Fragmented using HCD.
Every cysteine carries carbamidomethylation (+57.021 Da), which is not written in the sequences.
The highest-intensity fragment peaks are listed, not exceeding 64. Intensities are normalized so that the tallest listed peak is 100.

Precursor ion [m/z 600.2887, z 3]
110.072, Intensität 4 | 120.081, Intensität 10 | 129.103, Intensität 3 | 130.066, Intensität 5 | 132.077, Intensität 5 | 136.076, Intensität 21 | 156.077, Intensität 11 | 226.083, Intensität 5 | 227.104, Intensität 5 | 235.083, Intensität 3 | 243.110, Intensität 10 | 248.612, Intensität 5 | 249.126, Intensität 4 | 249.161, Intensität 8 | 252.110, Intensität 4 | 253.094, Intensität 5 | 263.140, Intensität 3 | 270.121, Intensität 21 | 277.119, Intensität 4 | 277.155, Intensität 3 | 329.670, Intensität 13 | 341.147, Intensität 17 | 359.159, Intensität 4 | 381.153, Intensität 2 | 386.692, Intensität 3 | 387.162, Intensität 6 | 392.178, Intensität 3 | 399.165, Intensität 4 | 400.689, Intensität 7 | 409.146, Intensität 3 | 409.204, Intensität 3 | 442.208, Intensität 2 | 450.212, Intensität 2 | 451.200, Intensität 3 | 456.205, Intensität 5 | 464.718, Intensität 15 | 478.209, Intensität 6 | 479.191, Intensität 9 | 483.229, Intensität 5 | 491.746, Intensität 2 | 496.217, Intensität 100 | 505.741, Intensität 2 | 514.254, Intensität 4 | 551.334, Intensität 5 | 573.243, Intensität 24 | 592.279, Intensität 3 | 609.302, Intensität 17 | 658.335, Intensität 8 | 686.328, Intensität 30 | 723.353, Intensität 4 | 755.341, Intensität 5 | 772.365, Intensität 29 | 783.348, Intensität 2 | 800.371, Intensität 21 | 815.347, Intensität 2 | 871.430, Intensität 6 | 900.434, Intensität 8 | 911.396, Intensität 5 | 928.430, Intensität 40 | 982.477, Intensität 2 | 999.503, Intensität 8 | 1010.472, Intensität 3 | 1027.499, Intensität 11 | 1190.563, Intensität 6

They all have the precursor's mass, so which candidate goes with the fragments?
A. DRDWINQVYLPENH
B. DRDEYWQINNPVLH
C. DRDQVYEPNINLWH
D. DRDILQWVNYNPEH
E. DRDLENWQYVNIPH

A, which is DRDWINQVYLPENH.

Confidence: secure
Peak annotations: 156.077 = y1, 270.121 = y2, 399.165 = y3, 496.217 = y4, 248.612 = y4^2+, 609.302 = y5, 772.365 = y6, 871.430 = y7, 999.503 = y8, 387.162 = b3, 573.243 = b4, 686.328 = b5, 800.371 = b6, 400.689 = b6^2+, 928.430 = b7, 464.718 = b7^2+, 1027.499 = b8, 514.254 = b8^2+, 1190.563 = b9, 252.110 = y2-H2O, 253.094 = y2-NH3, 381.153 = y3-H2O, 478.209 = y4-H2O, 479.191 = y4-NH3, 592.279 = y5-NH3, 755.341 = y6-NH3, 783.348 = b6-NH3, 392.178 = b6-NH3^2+, 911.396 = b7-NH3, 456.205 = b7-NH3^2+, 1010.472 = b8-NH3, 505.741 = b8-NH3^2+, 658.335 = a5, 900.434 = a7, 227.104 = PE internal, 243.110 = NQ internal, 249.161 = YL-CO internal, 263.140 = VY internal, 277.155 = YL internal, 341.147 = PEN internal, 110.072 = H immonium, 136.076 = Y immonium